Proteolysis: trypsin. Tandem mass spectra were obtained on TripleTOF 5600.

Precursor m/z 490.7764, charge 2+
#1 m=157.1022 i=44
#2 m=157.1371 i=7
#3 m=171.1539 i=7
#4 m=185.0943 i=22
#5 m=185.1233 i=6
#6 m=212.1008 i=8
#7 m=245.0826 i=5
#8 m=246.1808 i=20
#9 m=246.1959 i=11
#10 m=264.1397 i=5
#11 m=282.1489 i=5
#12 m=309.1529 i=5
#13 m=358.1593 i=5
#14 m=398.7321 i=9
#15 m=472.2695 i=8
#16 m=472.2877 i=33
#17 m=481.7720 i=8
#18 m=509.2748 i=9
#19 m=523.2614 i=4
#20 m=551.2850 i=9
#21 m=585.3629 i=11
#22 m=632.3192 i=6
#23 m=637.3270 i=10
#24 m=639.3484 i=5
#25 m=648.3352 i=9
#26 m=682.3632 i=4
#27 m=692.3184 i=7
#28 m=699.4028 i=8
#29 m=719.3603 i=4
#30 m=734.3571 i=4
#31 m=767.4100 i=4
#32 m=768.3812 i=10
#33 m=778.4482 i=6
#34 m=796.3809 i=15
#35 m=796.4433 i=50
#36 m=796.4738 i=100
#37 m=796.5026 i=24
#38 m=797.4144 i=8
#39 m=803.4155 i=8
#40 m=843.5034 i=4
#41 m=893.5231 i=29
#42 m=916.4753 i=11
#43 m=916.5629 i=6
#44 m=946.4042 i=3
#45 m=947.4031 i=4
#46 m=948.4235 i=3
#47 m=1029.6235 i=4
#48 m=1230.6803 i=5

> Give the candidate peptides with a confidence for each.
SPPNIPEVK
Reliability: secure, 99%
Could also be: n/a

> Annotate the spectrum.
246.1808: y2 +VK, 472.2695: y4 +PE, 585.3629: y5 +I, 699.4028: y6 +N, 796.4433: y7 +P, 398.7321: y7++, 893.5231: y8 +P, 185.0943: b2 +SP, 282.1489: b3 +P, 509.2748: b5 +NI, 682.3632: y6-NH3, 778.4482: y7-H2O, 264.1397: b3-H2O, 157.1022: a2, 481.7720: prec-H2O++, 212.1008: internal PN, 309.1529: internal PPN, 551.2850: internal PNIPE, 648.3352: internal PPNIPE

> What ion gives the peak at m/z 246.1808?
m/z: 246.1808 | Ion: y2 | Description: the last 2 residues (VK), charge 1+

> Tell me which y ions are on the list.
y2, y4, y5, y6, y7 and y8.

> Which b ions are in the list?
b2, b3 and b5.

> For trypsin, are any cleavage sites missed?
No missed cleavages.